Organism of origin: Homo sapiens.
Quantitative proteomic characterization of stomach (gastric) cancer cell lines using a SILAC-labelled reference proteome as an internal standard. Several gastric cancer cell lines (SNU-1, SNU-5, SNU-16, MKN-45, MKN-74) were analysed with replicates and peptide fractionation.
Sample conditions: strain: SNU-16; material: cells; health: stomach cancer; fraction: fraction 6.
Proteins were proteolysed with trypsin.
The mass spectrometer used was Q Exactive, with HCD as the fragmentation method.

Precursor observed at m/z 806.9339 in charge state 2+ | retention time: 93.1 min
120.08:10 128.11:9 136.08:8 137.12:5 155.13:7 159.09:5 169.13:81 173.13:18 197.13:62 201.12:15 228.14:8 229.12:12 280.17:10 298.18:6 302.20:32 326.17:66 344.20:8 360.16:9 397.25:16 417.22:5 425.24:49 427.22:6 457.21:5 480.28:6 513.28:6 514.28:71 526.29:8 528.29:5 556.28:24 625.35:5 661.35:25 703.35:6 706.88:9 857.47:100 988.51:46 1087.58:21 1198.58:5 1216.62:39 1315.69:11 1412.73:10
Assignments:
m/z 155.13: y1 +K[+8.0142]
m/z 302.20: y2 +F
m/z 417.22: y3 +D
m/z 514.28: y4 +P
m/z 661.35: y5 +F
m/z 857.47: y7 +PV
m/z 988.51: y8 +M
m/z 1087.58: y9 +V
m/z 1216.62: y10 +E
m/z 1315.69: y11 +V
m/z 1412.73: y12 +P
m/z 706.88: y12²⁺
m/z 201.12: b2 +VT
m/z 298.18: b3 +P
m/z 397.25: b4 +V
m/z 526.29: b5 +E
m/z 625.35: b6 +V
m/z 137.12: y1-H2O
m/z 280.17: b3-H2O
m/z 173.13: a2
m/z 169.13: int PV-CO
m/z 197.13: int PV
m/z 229.12: int VE
m/z 326.17: int PVE
m/z 344.20: int PVF
m/z 360.16: int FPD
m/z 425.24: int PVEV
m/z 427.22: int TPVE
m/z 457.21: int EVMP
m/z 556.28: int PVEVM
m/z 703.35: int PVFPDF
m/z 120.08: immonium F
Call: VTPVEVMPVFPDFK[+8.0142]
Estimated confidence: 99%
Molecular formula: C71[13C]6H117N13[15N]2O20S
Error: +4.4 ppm
Intensity explained: 94%
Cleavages seen: 11 of 13
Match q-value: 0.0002
From protein: RNA polymerase II-associated factor 1 homolog (PAF1, Q8N7H5)
Location: 199-212